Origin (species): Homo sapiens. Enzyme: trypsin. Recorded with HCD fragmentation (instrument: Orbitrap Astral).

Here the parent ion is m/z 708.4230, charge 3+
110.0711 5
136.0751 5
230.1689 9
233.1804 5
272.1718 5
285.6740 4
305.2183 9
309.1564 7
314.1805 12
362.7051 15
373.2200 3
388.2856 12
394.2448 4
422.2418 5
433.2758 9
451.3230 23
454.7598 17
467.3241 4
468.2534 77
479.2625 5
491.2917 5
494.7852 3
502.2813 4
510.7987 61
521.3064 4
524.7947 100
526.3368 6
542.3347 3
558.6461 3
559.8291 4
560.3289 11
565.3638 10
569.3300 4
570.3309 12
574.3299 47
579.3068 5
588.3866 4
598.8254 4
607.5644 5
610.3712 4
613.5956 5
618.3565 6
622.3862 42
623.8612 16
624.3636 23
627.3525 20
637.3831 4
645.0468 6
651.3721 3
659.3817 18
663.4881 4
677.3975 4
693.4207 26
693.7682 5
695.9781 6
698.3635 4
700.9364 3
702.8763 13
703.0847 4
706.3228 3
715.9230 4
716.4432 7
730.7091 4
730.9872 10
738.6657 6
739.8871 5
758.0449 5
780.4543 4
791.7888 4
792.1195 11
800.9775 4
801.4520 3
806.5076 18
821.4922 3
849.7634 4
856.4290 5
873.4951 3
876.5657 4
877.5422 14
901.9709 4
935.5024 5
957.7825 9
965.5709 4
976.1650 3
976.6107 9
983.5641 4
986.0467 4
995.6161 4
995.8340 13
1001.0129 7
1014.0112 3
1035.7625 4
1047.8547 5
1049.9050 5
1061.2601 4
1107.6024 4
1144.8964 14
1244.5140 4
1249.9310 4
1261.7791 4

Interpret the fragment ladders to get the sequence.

At charge 3+, a precursor m/z of 708.4230 gives a neutral mass of 2122.247 Da.

Reading from the C-terminal end, the y series starts at water plus a proton (19.018):
y1 451.3230: +432.3052 = K(+304.21)
y2 565.3638: +114.0408 = N
y3 622.3862: +57.0224 = G
y4 693.4207: +71.0345 = A
y5 806.5076: +113.0869 = L/I
y6 877.5422: +71.0346 = A
y7 976.6107: +99.0685 = V
MH+ - last y ion: 1146.64 = unidentified residues

Start at 1.007 (a proton) and follow the b series from the N-terminus:
b1 433.2758: +432.2685 = Q with the terminal +304.21
b2 570.3309: +137.0551 = H
b3 627.3525: +57.0216 = G
b(n) 935.5024: +308.1499 = unidentified residues

The complement of y 976.6107 lies 212.15 from b 935.5024: possibly L/I + V

These steps get as far as [TMTpro]-QHG[gap 308.1499][gap 212.15]VALAGNK[TMTpro], leaving the gaps open. I and L are not distinguished.

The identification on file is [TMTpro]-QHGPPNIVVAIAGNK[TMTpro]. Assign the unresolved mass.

308.1499 = PPN (calculated 308.148)
212.15 = IV (calculated 212.152)
Calculated mass 2122.251 Da; observed 2122.247 Da.

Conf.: 0.99
Peak annotations:
y1 451.32
y2 565.36
y3 622.39
y4 693.42
y5 806.51
y6 877.54
y7 976.61
b1 433.28
b2 570.33
b2 2+ 285.67
b3 627.35
b3 2+ 314.18
b4 2+ 362.71
b6 935.50
b6 2+ 468.25
b7 2+ 524.79
b8 2+ 574.33
b9 2+ 623.86
b10 2+ 659.38
b11 2+ 715.92
a2 542.33
internal PPN 309.16
internal PPNI 422.24
internal PPNIV 521.31
imm. H 110.07
b9 2+ M+1 624.36